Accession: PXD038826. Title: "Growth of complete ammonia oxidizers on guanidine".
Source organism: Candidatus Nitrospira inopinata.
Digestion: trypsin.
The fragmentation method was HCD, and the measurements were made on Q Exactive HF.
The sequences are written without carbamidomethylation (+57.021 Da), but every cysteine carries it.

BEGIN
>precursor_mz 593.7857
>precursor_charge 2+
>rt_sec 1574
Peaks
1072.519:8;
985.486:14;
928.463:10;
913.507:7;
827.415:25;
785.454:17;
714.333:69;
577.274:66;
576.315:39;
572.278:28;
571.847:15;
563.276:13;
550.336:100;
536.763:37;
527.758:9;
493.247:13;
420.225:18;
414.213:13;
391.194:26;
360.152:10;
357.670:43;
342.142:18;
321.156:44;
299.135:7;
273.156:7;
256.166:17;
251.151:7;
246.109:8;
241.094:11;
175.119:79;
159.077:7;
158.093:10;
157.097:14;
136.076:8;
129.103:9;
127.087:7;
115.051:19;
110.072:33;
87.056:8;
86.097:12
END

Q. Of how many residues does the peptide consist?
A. Residue count: 10.

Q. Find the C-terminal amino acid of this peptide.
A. R, that is, arginine.

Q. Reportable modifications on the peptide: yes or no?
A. Yes. On the peptide: carbamylation on the N-terminus.

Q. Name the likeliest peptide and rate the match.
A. (+43.01)-ASGTLHWSER
Probability correct: 0.90

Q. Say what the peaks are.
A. 175.119 y1 +R, 391.194 y3 +SE, 577.274 y4 +W, 714.333 y5 +H, 357.670 y5^2, 827.415 y6 +L, 414.213 y6^2, 928.463 y7 +T, 985.486 y8 +G, 493.247 y8^2, 1072.519 y9 +S, 536.763 y9^2, 115.051 b1 +(+43.01)-A, 360.152 b4 +SGT, 158.093 y1-17, 527.758 y9-18^2, 241.094 b3-18, 342.142 b4-18, 87.056 a1, 159.077 int GT, 246.109 int SGT, 251.151 int LH, 86.097 imm. L/I, 110.072 imm. H